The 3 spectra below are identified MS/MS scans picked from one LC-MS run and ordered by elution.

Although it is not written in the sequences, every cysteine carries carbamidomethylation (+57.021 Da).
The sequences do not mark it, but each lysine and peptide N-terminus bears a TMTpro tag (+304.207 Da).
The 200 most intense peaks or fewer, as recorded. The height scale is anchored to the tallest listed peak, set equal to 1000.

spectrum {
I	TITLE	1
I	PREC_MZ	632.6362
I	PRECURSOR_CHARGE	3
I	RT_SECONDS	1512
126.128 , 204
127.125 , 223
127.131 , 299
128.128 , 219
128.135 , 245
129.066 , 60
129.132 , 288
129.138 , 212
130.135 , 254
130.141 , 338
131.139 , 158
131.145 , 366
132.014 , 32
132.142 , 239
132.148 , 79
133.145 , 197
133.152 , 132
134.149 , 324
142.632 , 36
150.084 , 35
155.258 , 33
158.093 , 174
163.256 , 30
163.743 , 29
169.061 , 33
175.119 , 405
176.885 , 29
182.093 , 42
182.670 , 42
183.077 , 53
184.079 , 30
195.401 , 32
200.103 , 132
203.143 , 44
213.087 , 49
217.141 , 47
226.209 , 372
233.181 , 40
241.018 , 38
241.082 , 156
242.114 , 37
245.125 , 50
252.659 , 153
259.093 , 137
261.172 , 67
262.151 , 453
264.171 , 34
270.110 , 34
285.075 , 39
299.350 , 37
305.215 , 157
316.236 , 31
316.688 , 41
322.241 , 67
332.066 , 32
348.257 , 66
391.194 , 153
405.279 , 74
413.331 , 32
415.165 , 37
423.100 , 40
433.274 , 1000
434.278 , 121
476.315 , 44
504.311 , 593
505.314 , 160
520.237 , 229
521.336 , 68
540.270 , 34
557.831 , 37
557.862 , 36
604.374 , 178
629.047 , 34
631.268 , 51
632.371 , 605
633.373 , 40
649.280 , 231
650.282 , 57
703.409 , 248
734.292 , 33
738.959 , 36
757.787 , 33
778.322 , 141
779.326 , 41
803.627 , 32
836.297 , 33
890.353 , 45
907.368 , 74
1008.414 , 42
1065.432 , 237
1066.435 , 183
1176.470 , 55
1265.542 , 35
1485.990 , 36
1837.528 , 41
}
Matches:
1) QAQAQGTEEEEESR, 99%
Elemental formula: C69[13C]7H123N21[15N]2O33; Error: +2.0 ppm; Cleavages seen: 12 of 13; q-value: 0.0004
Peak annotations: reporter ion at 126.128, reporter ion at 127.125, reporter ion at 127.131, reporter ion at 128.128, reporter ion at 128.135, reporter ion at 129.132, reporter ion at 129.138, reporter ion at 130.135, reporter ion at 130.141, reporter ion at 131.139, reporter ion at 131.145, reporter ion at 132.142, reporter ion at 132.148, reporter ion at 133.145, reporter ion at 133.152, reporter ion at 134.149, y1-NH3+ at 158.093, y1+ at 175.119, int. AQ at 200.103, int. EE-H2O at 241.082, y2-NH3+ at 245.125, int. EE at 259.093, y2+ at 262.151, intact tag at 305.215, y3+ at 391.194, a1+ at 405.279, b1+ at 433.274, b1+ M+1 at 434.278, a2+ at 476.315, b2+ at 504.311, b2+ M+1 at 505.314, y4+ at 520.237, a3+ at 604.374, y5+ at 649.280, y5+ M+1 at 650.282, b4+ at 703.409, y6+ at 778.322, y6+ M+1 at 779.326, y7+ at 907.368, y8+ at 1008.414, y9+ at 1065.432, y9+ M+1 at 1066.435, y10-NH3+ at 1176.470

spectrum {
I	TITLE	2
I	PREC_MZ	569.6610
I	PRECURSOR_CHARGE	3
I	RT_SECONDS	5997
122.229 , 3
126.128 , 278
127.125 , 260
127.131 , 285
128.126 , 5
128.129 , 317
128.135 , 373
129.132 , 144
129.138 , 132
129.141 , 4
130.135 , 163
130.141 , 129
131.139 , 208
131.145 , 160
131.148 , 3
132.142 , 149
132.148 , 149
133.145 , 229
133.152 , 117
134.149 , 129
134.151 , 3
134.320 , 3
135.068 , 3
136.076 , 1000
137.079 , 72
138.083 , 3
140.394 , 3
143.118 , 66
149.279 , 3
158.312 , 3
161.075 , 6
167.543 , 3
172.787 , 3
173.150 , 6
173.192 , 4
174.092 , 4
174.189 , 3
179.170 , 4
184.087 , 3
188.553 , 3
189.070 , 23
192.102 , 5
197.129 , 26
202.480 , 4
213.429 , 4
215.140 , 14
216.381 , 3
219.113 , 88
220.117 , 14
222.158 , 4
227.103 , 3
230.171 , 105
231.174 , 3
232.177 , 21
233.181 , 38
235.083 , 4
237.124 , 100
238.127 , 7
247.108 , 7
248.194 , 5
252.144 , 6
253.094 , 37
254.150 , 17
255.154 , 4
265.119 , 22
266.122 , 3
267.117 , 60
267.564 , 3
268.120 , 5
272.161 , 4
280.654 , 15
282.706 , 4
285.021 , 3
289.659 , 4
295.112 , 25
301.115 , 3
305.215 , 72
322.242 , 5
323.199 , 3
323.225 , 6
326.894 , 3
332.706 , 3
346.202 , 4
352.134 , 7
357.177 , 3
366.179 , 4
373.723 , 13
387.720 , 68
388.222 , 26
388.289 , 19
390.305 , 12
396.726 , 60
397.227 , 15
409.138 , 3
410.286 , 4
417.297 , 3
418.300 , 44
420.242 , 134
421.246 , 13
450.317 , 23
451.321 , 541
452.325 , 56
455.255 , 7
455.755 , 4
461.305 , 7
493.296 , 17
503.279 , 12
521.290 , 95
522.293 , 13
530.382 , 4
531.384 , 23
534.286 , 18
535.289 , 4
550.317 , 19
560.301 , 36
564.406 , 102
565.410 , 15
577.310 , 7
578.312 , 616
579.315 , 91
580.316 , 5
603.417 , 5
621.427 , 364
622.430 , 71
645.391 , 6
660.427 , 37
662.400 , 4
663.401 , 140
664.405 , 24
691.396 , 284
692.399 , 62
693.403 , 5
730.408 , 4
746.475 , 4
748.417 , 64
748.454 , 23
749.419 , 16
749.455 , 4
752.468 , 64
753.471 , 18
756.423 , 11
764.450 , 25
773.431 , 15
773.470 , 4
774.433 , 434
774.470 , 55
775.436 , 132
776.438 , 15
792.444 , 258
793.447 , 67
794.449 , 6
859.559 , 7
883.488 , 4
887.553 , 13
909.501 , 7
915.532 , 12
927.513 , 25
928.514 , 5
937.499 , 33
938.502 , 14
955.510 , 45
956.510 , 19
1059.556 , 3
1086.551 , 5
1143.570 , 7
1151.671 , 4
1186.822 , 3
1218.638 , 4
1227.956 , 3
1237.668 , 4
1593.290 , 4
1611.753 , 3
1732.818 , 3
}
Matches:
1) DTGITYMGIK, 99%
Elemental formula: C64[13C]14H129N13[15N]4O22S; Error: +2.4 ppm; Cleavages seen: 9 of 9; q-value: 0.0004
Peak annotations: reporter ion at 126.128, reporter ion at 127.125, reporter ion at 127.131, reporter ion at 128.126, reporter ion at 128.129, reporter ion at 128.135, reporter ion at 129.132, reporter ion at 129.138, reporter ion at 129.141, reporter ion at 130.135, reporter ion at 130.141, reporter ion at 131.139, reporter ion at 131.145, reporter ion at 131.148, reporter ion at 132.142, reporter ion at 132.148, reporter ion at 133.145, reporter ion at 133.152, reporter ion at 134.149, reporter ion at 134.151, imm(Y) at 136.076, imm(Y) M+1 at 137.079, imm(Y) M+2 at 138.083, int. MG-CO at 161.075, int. MG at 189.070, int. IT-H2O at 197.129, int. IT at 215.140, int. TY-CO at 237.124, int. TY-CO M+1 at 238.127, int. TY-H2O at 247.108, int. TGI-H2O at 254.150, int. TGI-H2O M+1 at 255.154, int. TY at 265.119, int. TY M+1 at 266.122, int. YM-CO at 267.117, int. YM-CO M+1 at 268.120, int. TGI at 272.161, y2++ at 282.706, int. YM at 295.112, intact tag at 305.215, int. YMG at 352.134, b1+ at 420.242, b1+ M+1 at 421.246, y1+ at 451.321, y1+ M+1 at 452.325, a2+ at 493.296, b2-H2O+ at 503.279, b2+ at 521.290, b2+ M+1 at 522.293, a3+ at 550.317, b3-H2O+ at 560.301, y2+ at 564.406, y2+ M+1 at 565.410, b3+ at 578.312, b3+ M+1 at 579.315, b3+ M+2 at 580.316, y3-H2O+ at 603.417, y3+ at 621.427, y3+ M+1 at 622.430, a4+ at 663.401, a4+ M+1 at 664.405, b4+ at 691.396, b4+ M+1 at 692.399, b4+ M+2 at 693.403, y4+ at 752.468, y4+ M+1 at 753.471, a5+ at 764.450, b5-H2O+ at 774.433, b5-H2O+ M+1 at 775.436, b5-H2O+ M+2 at 776.438, b5+ at 792.444, b5+ M+1 at 793.447, b5+ M+2 at 794.449, y5+ at 915.532, a6+ at 927.513, a6+ M+1 at 928.514, b6-H2O+ at 937.499, b6-H2O+ M+1 at 938.502, b6+ at 955.510, b6+ M+1 at 956.510, b7+ at 1086.551, b8+ at 1143.570

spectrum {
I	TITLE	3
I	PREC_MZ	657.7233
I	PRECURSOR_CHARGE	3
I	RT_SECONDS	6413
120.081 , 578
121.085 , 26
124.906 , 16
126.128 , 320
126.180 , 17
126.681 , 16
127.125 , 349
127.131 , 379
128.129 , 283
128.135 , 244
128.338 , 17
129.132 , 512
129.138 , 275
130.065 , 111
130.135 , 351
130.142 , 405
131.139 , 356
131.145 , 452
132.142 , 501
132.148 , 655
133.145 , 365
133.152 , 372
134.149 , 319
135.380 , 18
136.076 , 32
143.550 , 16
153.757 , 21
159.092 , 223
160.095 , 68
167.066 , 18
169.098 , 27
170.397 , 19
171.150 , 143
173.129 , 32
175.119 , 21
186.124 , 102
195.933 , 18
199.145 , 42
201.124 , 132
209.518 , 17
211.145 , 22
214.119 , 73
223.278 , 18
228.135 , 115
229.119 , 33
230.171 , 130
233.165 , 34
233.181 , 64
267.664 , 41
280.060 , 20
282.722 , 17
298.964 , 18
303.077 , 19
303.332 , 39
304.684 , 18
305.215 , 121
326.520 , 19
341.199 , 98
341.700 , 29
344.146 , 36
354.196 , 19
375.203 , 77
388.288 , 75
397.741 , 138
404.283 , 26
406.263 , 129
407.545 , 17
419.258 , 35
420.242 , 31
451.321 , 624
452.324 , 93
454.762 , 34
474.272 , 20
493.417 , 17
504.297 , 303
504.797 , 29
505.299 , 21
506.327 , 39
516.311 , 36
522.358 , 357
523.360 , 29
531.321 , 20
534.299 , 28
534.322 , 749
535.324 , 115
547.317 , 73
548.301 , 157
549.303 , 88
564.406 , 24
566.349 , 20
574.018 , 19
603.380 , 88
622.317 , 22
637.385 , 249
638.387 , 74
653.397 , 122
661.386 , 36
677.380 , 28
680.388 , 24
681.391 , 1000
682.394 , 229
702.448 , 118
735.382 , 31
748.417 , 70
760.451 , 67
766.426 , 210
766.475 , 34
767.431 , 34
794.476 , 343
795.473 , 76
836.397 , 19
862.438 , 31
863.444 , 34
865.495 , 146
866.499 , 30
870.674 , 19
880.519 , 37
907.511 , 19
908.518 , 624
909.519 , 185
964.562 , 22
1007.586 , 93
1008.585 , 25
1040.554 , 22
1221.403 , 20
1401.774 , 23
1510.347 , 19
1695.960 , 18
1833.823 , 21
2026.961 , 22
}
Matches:
1) TQFLNVVVEDAK, 99%
Elemental formula: C77[13C]14H149N17[15N]4O26; Error: +7.4 ppm; Cleavages seen: 11 of 11; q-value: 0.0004
Peak annotations: imm(F) at 120.081, imm(F) M+1 at 121.085, reporter ion at 126.128, reporter ion at 127.125, reporter ion at 127.131, reporter ion at 128.129, reporter ion at 128.135, reporter ion at 129.132, reporter ion at 129.138, reporter ion at 130.135, reporter ion at 130.142, reporter ion at 131.139, reporter ion at 131.145, reporter ion at 132.142, reporter ion at 132.148, reporter ion at 133.145, reporter ion at 133.152, reporter ion at 134.149, int. VV-CO at 171.150, int. NV-CO at 186.124, int. VV at 199.145, int. VE-CO at 201.124, int. NV at 214.119, int. LN at 228.135, int. VE at 229.119, intact tag at 305.215, int. VED at 344.146, y4-NH3++ at 375.203, b1+ at 406.263, y1+ at 451.321, y1+ M+1 at 452.324, y6-NH3++ at 474.272, a2+ at 506.327, b2-H2O+ at 516.311, y2+ at 522.358, y2+ M+1 at 523.360, b2+ at 534.322, b2+ M+1 at 535.324, y3+ at 637.385, y3+ M+1 at 638.387, a3+ at 653.397, b3+ at 681.391, b3+ M+1 at 682.394, y4-H2O+ at 748.417, y4+ at 766.426, a4+ at 766.475, y4+ M+1 at 767.431, b4+ at 794.476, b4+ M+1 at 795.473, y5+ at 865.495, y5+ M+1 at 866.499, a5+ at 880.519, b5+ at 908.518, b5+ M+1 at 909.519, y6+ at 964.562, b6+ at 1007.586, b6+ M+1 at 1008.585

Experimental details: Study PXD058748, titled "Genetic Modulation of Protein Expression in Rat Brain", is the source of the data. Organism of origin: Rattus norvegicus. The sample: material: whole brain. Digested with trypsin. MS/MS on Orbitrap Fusion, fragmentation by HCD.